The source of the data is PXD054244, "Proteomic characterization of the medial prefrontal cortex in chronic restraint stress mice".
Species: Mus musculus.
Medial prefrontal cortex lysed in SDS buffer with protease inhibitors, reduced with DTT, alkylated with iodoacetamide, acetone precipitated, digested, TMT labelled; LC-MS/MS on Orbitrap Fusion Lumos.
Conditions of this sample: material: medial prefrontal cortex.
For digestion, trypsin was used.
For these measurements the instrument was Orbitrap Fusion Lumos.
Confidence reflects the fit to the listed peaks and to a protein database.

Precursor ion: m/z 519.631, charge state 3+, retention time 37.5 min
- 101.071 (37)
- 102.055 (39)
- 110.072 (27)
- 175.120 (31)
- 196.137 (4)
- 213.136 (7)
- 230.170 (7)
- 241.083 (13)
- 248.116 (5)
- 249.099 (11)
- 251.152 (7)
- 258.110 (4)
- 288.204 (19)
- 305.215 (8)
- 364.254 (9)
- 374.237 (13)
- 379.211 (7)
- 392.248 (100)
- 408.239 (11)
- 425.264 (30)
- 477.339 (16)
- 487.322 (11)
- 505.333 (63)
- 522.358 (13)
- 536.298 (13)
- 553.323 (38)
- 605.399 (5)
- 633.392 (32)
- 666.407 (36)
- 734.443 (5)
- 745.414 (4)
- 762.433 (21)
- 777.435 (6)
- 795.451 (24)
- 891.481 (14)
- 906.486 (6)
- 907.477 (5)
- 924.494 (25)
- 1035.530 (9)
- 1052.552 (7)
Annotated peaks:
175.12 → y1 +R
288.20 → y2 +L
425.26 → y3 +H
213.14 → y3^2
553.32 → y4 +Q
666.41 → y5 +L
795.45 → y6 +E
924.49 → y7 +E
1052.55 → y8 +Q
392.25 → b1 +[+304.2071]-S
505.33 → b2 +I
633.39 → b3 +Q
762.43 → b4 +E
891.48 → b5 +E
408.24 → y3-NH3
536.30 → y4-NH3
777.44 → y6-H2O
906.49 → y7-H2O
1035.53 → y8-NH3
487.32 → b2-H2O
745.41 → b4-NH3
364.25 → a1
477.34 → a2
605.40 → a3
734.44 → a4
251.15 → int(HL)
258.11 → int(QE)
379.21 → int(LQH)
101.07 → imm Q
102.06 → imm E
110.07 → imm H
305.22 → tag ion
ID: [+304.2071]-SIQEELQHLR
Estimated confidence: 0.99
Chemical formula: C61[13C]7H114N18[15N]2O21
Monoisotopic mass: 1555.8643 Da
Share of listed intensity explained: 90%
Backbone bonds with an ion: 9 of 9
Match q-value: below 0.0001
Source protein: Plectin (Plec, Q9QXS1)
Location: 1562-1571
Species: Mus musculus
Order not shown by the fragments: none